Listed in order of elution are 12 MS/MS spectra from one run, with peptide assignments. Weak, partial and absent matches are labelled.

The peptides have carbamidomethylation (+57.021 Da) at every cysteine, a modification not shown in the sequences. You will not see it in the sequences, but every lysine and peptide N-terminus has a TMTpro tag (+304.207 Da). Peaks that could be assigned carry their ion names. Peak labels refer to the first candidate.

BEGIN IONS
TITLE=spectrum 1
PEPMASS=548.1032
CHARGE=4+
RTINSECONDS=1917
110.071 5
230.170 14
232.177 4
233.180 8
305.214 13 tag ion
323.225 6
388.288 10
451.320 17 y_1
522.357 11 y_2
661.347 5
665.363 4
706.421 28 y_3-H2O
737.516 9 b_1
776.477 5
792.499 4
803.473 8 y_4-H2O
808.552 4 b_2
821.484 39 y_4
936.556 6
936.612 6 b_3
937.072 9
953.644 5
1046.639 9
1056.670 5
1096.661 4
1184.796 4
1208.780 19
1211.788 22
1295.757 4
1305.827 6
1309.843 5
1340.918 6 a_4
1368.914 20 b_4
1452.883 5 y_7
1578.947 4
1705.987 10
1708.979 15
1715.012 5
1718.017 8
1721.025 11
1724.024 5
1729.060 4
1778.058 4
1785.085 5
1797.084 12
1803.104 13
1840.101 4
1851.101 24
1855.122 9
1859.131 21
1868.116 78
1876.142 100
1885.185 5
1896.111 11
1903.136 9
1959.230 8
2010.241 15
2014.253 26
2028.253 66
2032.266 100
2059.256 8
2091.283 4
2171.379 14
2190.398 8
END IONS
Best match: KAQKPW[Oxidation]AK - unlikely, 35%

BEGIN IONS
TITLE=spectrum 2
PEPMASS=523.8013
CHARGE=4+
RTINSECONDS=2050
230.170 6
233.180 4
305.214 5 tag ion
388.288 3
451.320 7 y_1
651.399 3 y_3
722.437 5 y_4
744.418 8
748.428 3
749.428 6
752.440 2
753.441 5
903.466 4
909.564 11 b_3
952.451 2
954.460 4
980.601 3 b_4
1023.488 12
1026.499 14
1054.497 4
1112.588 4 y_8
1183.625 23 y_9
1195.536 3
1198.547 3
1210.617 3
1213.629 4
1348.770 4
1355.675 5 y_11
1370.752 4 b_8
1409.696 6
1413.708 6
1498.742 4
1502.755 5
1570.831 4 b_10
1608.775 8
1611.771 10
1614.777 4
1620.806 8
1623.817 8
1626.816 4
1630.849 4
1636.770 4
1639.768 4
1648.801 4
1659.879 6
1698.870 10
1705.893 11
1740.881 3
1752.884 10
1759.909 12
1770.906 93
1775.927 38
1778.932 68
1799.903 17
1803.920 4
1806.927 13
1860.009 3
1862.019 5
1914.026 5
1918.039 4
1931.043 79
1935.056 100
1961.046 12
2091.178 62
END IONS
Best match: KGDAPAAEAEAK plus a sodium ion in place of a proton (+21.982 Da), site not determined - possible, 40%

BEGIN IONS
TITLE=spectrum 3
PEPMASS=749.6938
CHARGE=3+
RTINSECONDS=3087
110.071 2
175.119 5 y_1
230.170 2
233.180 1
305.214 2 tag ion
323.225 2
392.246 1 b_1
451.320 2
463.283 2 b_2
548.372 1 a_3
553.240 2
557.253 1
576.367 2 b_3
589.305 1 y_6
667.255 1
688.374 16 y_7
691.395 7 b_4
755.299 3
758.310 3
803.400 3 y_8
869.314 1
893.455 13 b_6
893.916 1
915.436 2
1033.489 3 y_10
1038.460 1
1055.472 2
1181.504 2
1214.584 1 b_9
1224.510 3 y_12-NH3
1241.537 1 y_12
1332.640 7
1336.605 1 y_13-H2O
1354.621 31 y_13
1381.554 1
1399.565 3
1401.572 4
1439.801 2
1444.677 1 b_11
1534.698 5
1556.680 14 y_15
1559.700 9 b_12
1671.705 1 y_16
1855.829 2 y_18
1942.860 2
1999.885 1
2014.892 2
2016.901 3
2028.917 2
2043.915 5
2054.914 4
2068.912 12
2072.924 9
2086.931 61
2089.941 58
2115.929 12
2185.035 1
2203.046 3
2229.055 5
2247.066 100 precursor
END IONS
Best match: SAIDSDIGETEDVQAGGTR, carrying a sodium ion in place of a proton (+21.982 Da) at an undetermined site - probable, 90%
Protein's organism: Rattus norvegicus

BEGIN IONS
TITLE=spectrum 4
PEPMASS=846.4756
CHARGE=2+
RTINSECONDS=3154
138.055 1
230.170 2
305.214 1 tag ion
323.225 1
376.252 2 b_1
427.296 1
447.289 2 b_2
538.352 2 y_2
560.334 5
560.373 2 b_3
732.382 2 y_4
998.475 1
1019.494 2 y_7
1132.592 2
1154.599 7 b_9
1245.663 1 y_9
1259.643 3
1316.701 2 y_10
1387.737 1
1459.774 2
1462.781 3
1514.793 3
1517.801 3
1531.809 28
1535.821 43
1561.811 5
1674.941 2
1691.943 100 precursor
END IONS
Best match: AAIISAEGDSK plus a sodium ion in place of a proton (+21.982 Da), site not determined - possible, 40%

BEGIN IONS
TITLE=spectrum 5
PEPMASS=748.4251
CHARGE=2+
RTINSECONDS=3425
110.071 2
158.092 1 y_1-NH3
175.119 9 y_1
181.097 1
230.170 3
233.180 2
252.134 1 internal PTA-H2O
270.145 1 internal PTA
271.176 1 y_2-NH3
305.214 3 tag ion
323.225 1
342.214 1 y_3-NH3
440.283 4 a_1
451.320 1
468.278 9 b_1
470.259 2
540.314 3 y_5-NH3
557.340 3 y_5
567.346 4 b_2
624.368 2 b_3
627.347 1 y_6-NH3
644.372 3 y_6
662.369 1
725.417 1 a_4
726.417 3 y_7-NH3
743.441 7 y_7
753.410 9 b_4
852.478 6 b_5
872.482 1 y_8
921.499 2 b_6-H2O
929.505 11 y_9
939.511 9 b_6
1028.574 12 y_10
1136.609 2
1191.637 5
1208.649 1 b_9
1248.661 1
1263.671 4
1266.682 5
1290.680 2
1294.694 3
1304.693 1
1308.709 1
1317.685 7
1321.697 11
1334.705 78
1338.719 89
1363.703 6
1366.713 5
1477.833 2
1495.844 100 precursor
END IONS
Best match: YVGEVSPTALR - confident, 99%
Matched intensity: 47%
Protein's organism: Rattus norvegicus
Cleavage: one end was not made by the enzyme
Order not fixed by the main ion series: P7-A9

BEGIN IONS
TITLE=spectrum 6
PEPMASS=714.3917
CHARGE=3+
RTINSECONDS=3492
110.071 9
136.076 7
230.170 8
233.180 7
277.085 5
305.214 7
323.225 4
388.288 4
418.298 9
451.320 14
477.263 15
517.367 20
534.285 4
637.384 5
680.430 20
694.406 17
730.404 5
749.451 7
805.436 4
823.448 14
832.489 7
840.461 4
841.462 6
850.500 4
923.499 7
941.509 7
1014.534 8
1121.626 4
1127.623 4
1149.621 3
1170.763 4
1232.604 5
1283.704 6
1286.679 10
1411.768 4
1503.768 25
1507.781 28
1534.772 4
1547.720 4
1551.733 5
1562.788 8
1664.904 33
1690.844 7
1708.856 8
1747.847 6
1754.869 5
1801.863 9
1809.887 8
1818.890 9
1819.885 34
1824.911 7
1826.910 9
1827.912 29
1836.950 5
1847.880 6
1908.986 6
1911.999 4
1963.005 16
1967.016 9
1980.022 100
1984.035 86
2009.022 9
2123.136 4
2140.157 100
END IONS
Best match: unidentified

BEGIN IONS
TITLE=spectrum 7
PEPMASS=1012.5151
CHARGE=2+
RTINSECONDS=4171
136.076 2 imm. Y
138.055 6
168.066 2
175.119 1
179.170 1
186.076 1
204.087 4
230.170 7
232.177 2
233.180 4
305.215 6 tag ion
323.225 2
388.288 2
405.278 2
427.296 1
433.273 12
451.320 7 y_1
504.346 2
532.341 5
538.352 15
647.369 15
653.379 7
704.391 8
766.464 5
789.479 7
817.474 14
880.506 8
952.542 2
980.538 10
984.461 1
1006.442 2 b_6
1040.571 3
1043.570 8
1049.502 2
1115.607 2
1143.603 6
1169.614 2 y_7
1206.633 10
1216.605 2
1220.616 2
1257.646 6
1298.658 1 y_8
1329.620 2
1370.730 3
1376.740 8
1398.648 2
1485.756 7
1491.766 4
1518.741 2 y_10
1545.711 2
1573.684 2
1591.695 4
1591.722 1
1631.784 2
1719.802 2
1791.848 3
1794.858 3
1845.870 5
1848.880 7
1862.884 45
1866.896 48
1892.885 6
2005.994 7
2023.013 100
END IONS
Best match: SNGYEEAYSVFK plus a sodium ion in place of a proton (+21.982 Da), site not determined - possible, 40%

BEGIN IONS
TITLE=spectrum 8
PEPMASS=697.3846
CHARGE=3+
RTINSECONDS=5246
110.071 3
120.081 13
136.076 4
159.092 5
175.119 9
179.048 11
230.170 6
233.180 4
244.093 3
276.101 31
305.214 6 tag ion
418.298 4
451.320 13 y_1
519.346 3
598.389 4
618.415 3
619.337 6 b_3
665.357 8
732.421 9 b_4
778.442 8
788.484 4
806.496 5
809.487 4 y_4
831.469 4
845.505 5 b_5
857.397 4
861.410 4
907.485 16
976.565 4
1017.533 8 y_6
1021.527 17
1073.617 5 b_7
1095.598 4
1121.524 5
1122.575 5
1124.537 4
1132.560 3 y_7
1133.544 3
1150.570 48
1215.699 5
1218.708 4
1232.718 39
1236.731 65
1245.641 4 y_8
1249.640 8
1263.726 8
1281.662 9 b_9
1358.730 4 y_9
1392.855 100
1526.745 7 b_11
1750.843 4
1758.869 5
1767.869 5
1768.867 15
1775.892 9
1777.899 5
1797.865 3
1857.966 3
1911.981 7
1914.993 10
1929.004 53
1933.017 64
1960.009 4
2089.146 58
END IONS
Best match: AENLLLDADMNIK plus a sodium ion in place of a proton (+21.982 Da), site not determined - possible, 40%

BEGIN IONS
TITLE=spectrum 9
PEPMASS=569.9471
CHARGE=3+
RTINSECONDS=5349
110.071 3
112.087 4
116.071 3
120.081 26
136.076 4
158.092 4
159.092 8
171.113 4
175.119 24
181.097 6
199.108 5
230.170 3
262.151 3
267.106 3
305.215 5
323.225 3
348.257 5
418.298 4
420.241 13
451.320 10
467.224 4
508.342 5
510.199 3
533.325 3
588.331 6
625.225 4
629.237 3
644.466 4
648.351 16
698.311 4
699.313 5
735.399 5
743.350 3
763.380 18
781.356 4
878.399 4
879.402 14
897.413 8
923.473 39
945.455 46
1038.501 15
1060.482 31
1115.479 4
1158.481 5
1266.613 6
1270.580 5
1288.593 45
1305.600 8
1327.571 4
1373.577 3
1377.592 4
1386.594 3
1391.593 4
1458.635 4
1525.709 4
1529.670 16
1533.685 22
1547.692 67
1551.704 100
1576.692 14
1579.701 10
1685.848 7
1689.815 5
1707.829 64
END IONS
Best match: unassigned

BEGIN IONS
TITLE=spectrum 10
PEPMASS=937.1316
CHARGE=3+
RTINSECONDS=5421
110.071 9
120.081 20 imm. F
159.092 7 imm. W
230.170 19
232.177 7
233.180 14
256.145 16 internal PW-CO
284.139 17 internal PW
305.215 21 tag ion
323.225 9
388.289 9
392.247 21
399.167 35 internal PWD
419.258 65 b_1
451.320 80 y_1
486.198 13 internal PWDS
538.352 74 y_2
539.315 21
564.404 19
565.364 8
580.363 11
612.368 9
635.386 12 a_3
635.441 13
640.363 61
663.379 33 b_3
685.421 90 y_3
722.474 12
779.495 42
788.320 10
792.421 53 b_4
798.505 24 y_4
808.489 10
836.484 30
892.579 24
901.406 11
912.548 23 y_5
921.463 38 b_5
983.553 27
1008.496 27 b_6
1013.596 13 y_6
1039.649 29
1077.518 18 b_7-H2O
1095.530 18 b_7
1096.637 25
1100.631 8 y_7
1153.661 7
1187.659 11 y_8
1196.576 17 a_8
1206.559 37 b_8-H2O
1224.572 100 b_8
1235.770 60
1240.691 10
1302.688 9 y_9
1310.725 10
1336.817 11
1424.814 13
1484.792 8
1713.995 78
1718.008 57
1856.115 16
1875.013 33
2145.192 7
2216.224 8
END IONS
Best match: NPFEESSEPWDSSTNLFSK - confident, 99%
Matched intensity: 53%
Order not fixed by the main ion series: P2-F3, P9-W10

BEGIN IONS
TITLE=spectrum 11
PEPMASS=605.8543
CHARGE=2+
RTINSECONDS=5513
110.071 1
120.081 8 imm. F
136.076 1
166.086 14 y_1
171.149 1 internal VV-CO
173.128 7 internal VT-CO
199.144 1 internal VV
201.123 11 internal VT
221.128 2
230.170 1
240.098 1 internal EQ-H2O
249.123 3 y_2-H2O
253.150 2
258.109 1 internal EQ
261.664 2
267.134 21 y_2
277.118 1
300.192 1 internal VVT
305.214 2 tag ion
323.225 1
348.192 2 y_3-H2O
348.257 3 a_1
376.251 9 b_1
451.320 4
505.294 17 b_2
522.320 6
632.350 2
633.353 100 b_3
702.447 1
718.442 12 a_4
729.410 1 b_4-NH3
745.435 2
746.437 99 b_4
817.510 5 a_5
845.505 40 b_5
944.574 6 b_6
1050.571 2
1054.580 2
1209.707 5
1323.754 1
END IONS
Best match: AEQLVVTF - confident, 99%
Matched intensity: 91%
Protein's organism: Rattus norvegicus
Cleavage: one end was not made by the enzyme
Order not fixed by the main ion series: none

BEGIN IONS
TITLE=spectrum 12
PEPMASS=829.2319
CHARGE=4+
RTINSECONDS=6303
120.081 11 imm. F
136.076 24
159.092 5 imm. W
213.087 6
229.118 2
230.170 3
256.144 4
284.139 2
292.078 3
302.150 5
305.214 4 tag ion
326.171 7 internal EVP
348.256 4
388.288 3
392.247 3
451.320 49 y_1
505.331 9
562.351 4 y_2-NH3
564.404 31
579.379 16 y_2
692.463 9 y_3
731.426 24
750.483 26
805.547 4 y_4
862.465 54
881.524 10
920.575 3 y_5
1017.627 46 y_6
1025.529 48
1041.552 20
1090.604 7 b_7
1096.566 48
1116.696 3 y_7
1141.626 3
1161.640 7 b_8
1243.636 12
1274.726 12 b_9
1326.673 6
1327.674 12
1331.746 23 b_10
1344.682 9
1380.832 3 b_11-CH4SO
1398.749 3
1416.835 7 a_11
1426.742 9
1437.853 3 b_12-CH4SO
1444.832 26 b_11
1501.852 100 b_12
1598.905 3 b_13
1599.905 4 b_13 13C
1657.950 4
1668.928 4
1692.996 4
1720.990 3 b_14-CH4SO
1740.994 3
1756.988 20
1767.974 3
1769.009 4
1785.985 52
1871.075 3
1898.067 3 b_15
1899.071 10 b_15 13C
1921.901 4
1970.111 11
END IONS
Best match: FGLAHLM[Oxidation]ALGLGPWLAVEVPDLIQK isolated at M+1 - probable, 90%; or FGLAH[Oxidation]LMALGLGPWLAVEVPDLIQK isolated at M+1 - unlikely, 5%
These differ only in where the modification sits.
Matched intensity: 43%
Protein's organism: Rattus norvegicus
Order not fixed by the main ion series: F1-M7, W14-L15, A16-E18

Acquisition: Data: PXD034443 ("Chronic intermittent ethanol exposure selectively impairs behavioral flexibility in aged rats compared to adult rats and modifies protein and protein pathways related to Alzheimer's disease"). Derived from Rattus norvegicus. Sample conditions: material: hippocampus; time: aged (70 weeks old at start); tmt mix: ethanol gavage and water gavage rats; fraction: 1. The digestion used trypsin. The measurements were made on Q Exactive HF.